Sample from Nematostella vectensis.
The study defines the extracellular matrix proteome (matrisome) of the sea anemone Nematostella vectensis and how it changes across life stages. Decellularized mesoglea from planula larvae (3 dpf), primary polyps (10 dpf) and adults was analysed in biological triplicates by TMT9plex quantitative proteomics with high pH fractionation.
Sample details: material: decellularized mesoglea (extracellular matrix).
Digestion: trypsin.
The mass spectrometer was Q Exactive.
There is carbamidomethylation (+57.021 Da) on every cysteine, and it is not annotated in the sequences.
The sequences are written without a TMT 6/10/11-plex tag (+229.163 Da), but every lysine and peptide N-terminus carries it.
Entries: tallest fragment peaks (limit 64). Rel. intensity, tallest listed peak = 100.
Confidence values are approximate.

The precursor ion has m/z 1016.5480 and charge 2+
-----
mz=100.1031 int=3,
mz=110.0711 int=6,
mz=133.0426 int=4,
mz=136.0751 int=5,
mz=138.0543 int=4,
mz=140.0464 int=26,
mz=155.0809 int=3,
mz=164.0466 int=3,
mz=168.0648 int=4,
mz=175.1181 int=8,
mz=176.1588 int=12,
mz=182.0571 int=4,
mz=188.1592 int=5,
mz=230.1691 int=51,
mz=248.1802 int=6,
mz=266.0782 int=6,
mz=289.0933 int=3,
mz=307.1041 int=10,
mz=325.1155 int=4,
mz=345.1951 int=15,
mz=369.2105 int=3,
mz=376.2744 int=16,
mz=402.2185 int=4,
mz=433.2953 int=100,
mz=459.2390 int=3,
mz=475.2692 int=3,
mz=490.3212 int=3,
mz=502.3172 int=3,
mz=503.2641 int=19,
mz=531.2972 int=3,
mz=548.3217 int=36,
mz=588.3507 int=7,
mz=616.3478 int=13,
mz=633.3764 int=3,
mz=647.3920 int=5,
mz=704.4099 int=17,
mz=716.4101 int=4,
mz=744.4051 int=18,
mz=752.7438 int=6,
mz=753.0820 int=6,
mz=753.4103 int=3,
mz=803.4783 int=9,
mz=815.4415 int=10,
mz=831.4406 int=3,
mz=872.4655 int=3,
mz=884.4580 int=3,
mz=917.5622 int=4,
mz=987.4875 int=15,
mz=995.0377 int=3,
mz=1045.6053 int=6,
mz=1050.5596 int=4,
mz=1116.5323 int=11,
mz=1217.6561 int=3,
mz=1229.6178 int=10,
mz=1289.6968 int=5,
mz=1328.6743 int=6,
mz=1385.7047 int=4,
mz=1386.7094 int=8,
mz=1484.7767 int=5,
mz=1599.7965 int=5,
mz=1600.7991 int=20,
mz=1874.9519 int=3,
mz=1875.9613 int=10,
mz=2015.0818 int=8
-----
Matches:
#1 DGTLQAGDEIVGVN(deam)GK 0.99
PTMs: deamidation on N14 | Calculated mass: 2031.0890 Da | Share of listed intensity explained: 65% | Backbone bonds with an ion: 15 of 15 | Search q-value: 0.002 | Source protein: PRKCA-binding protein (NEMVEDRAFT_v1g235323, A7SDZ2) | Protein positions: 58-73
Assigned peaks: 230.1691 [intact tag] | 345.1951 [b1] | 376.2744 [y1] | 402.2185 [b2] | 433.2953 [y2] | 475.2692 [a3] | 503.2641 [b3] | 531.2972 [y3-NH3] | 548.3217 [y3] | 588.3507 [a4] | 616.3478 [b4] | 647.3920 [y4] | 704.4099 [y5] | 716.4101 [a5] | 744.4051 [b5] | 803.4783 [y6] | 815.4415 [b6] | 872.4655 [b7] | 987.4875 [b8] | 1045.6053 [y8] | 1116.5323 [b9] | 1217.6561 [y10] | 1229.6178 [b10] | 1328.6743 [b11] | 1385.7047 [b12] | 1484.7767 [b13] | 1599.7965 [b14]